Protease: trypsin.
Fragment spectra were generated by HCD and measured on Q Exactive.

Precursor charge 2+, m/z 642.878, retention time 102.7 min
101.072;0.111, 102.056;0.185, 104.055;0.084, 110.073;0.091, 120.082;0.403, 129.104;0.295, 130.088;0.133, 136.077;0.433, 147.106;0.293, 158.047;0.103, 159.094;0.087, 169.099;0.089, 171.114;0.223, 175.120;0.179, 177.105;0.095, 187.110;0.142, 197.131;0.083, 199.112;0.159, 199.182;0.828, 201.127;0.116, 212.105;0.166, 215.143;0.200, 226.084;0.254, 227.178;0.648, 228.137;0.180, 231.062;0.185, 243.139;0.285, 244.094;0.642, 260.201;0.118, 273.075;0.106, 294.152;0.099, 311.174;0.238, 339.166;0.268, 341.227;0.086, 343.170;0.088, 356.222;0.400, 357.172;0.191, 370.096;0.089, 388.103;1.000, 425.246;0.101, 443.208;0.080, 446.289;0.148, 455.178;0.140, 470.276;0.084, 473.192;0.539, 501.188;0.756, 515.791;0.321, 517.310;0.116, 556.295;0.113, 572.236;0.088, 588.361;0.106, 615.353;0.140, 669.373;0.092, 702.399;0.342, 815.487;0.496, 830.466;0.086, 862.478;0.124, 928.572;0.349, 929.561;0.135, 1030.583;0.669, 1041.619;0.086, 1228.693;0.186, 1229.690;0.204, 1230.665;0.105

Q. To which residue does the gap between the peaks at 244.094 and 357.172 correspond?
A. A residue mass of 113.084, that of leucine or isoleucine (L/I), matches the observed gap of 113.078.

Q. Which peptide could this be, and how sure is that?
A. ENILLNAAWLK - 0.99

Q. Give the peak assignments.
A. 260.201 = y2; 446.289 = y3; 517.310 = y4; 588.361 = y5; 702.399 = y6; 815.487 = y7; 928.572 = y8; 244.094 = b2; 357.172 = b3; 129.104 = y1-H2O; 130.088 = y1-NH3; 226.084 = b2-H2O; 339.166 = b3-H2O; 102.056 = a1; 443.208 = internal NAAW; 159.094 = immonium W

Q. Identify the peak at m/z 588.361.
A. What appears at m/z 588.361 is y5, namely the last 5 residues (AAWLK), charge 1+.